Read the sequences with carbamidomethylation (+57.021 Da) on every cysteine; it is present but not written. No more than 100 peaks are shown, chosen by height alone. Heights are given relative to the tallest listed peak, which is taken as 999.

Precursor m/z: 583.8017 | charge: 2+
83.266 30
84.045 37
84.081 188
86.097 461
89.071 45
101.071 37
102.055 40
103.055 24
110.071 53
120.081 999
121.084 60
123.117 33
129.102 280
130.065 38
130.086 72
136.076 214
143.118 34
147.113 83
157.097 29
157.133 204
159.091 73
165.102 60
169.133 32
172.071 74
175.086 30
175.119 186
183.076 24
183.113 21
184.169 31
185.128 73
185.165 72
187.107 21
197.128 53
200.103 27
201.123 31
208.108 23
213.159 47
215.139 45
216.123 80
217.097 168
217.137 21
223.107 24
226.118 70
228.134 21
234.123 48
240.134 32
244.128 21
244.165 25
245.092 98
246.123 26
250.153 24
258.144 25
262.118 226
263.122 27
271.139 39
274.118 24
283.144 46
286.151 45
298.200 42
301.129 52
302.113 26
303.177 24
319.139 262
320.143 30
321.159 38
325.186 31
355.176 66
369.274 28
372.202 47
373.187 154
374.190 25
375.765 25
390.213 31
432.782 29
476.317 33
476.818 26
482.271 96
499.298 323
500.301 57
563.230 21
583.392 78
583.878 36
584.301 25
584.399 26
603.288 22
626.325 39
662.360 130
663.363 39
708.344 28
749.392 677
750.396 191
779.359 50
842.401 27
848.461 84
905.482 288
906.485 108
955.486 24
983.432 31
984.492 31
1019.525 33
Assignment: FNGVSYPVQR - confident
Modifications: none
Elemental formula: C53H79N15O15
Monoisotopic mass: 1165.5880 Da
Precursor error: +0.7 ppm
Bonds covered: 8 of 9
Source protein: LL-diaminopimelate aminotransferase (dapL, O26158)
Location: 291-300
Organism: Methanothermobacter thermautotrophicus
Order not fixed by the main ion series: P7-V8
Assigned peaks:
y1	175.119
y2	303.177
y4	499.298
y5	662.360
y6	749.392
y7	848.461
y8	905.482
y9	1019.525
b2	262.118
b3	319.139
y2-NH3	286.151
y4-NH3	482.271
b2-NH3	245.092
b3-H2O	301.129
b3-NH3	302.113
a2	234.123
int. GV-CO	129.102
int. GV	157.097
int. PV-CO	169.133
int. NG	172.071
int. VS	187.107
int. PV	197.128
int. GVS-H2O	226.118
int. VQ	228.134
int. GVS	244.128
int. NGV	271.139
int. PVQ	325.186
Q-NH3 immonium	84.045
Q immonium	101.071
F immonium	120.081
Y immonium	136.076
F immonium M+1	121.084
b2 M+1	263.122
b3 M+1	320.143
y4 M+1	500.301
y5 M+1	663.363
y6 M+1	750.396
y8 M+1	906.485

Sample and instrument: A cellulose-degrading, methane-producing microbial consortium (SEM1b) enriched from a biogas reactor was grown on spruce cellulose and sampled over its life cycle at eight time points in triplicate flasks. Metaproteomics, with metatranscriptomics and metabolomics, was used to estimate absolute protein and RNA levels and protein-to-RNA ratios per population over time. Recorded for this sample: organism: SEM1b microbial consortium (Ruminiclostridium thermocellum, Coprothermobacter proteolyticus, Methanothermobacter thermautotrophicus and others); material: cells from culture; medium: spruce cellulose medium; time: 13 h. The digesting enzyme was trypsin. Instrument: Q Exactive (fragmentation by HCD).